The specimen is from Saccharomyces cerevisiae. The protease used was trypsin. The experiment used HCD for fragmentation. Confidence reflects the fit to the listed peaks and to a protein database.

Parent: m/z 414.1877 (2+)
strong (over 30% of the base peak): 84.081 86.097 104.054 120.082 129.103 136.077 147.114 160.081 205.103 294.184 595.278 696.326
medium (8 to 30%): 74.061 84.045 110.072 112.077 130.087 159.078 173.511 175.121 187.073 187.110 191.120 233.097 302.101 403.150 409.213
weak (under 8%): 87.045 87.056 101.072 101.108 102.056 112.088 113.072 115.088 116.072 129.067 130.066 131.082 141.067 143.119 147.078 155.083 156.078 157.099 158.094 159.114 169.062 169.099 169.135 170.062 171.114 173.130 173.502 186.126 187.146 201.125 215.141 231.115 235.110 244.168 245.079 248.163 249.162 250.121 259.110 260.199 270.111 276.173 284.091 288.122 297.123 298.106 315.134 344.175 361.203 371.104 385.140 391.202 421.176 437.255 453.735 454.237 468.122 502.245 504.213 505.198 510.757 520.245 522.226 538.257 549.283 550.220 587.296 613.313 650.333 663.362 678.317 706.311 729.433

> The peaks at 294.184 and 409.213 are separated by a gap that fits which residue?
The gap equals 115.029 and corresponds to aspartate (D), which has a residue mass of 115.027.

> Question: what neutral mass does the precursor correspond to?
With 1.00728 as the proton mass, (m/z − 1.00728) × 2 = 826.361 Da.

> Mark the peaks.
mz,ion
147.114,y(1) +K
294.184,y(2) +F
409.213,y(3) +D
538.257,y(4) +E
595.278,y(5) +G
696.326,y(6) +T
233.097,b(2) +MT
129.103,y(1)-H2O
130.087,y(1)-NH3
276.173,y(2)-H2O
391.202,y(3)-H2O
520.245,y(4)-H2O
678.317,y(6)-H2O
205.103,a(2)
270.111,int TGE-H2O
284.091,int GED-H2O
288.122,int TGE
302.101,int GED
403.150,int TGED
74.061,imm(T)
84.045,imm(E-H2O)
84.081,imm(K-NH3)
101.108,imm(K)
102.056,imm(E)
104.054,imm(M)
120.082,imm(F)

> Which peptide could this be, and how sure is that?
MTGEDFK - 99%